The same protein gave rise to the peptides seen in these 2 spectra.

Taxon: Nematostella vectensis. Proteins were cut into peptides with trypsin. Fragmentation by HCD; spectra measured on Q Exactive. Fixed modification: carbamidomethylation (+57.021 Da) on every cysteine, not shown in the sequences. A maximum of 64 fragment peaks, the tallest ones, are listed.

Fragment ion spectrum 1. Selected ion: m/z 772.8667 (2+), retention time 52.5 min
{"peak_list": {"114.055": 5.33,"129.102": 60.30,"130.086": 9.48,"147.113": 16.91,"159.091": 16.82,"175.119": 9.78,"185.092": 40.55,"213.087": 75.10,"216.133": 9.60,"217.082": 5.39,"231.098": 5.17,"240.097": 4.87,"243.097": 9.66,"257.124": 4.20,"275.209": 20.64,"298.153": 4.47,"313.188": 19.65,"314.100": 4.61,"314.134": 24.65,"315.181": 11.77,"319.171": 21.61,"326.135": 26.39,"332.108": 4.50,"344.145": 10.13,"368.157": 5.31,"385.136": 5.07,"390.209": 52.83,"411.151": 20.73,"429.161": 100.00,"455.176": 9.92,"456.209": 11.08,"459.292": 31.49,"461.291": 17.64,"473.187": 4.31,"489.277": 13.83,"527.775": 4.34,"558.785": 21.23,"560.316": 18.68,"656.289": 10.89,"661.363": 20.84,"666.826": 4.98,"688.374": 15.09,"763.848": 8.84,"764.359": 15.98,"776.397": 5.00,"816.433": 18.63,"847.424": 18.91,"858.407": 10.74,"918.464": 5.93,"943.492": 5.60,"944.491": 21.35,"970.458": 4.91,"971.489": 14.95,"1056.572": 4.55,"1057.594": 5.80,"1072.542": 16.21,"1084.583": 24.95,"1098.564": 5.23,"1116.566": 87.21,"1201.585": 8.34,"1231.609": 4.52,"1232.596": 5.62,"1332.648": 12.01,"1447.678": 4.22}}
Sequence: PDTDPTAADAEWKK [firm, 99%]
Marked peaks:
b4+: 429.161
y10+: 1116.566
b2+: 213.087
y1-H2O+: 129.102
a2+: 185.092
b3+: 314.134
y10++: 558.785
y5+: 661.363
b4-H2O+: 411.151
y2+: 275.209
y7+: 847.424
y3+: 461.291
y1+: 147.113
imm(W): 159.091
prec-NH3++: 764.359
y12+: 1332.648
internal WK: 315.181
internal PTAAD: 456.209
y1-NH3+: 130.086
prec-H2O++: 763.848
y8+: 918.464
internal DT: 217.082
y10-H2O+: 1098.564
y6+: 776.397
y12++: 666.826
internal DTD-H2O: 314.100
y11+: 1231.609
internal DTD: 332.108
y13+: 1447.678

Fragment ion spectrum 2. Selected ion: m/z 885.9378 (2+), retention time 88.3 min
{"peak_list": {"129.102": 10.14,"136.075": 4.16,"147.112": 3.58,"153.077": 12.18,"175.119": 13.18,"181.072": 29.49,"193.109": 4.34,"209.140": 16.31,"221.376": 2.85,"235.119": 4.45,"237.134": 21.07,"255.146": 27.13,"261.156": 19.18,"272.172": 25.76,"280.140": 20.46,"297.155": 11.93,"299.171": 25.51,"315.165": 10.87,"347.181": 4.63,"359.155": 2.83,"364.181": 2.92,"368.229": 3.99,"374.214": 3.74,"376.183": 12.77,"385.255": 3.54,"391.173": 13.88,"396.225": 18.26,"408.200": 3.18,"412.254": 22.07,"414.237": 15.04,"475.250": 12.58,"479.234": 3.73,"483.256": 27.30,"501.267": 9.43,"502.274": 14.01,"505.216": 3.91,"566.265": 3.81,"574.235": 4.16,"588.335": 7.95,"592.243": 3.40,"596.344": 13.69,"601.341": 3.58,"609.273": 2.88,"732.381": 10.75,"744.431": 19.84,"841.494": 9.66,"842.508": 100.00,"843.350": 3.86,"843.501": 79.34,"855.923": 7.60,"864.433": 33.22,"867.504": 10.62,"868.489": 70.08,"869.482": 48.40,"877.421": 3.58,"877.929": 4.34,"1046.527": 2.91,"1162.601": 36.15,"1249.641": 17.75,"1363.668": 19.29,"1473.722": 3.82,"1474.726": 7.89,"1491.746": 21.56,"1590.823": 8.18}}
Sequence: [Carbamyl]-HVQNSPFSVMVQAQR [good, 85%]; other [speculative, 15%]
Marked peaks:
y10+: 1162.601
b1+: 181.072
internal VQA: 299.171
y13+: 1491.746
b2+: 280.140
y12+: 1363.668
y11+: 1249.641
y4+: 502.274
b3-NH3+: 391.173
y1+: 175.119
a1+: 153.077
y6+: 732.381
y14+: 1590.823
y13-NH3+: 1474.726
prec-NH3++ 13C: 877.929
b4-NH3+: 505.216
y13-H2O+: 1473.722
y3+: 374.214
y5+: 601.341
prec-NH3++: 877.421
b5-NH3+: 592.243
b3+: 408.200
b5+: 609.273

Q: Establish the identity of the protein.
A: Calponin-homology (CH) domain-containing protein (NEMVEDRAFT_v1g239614, A7RNL3).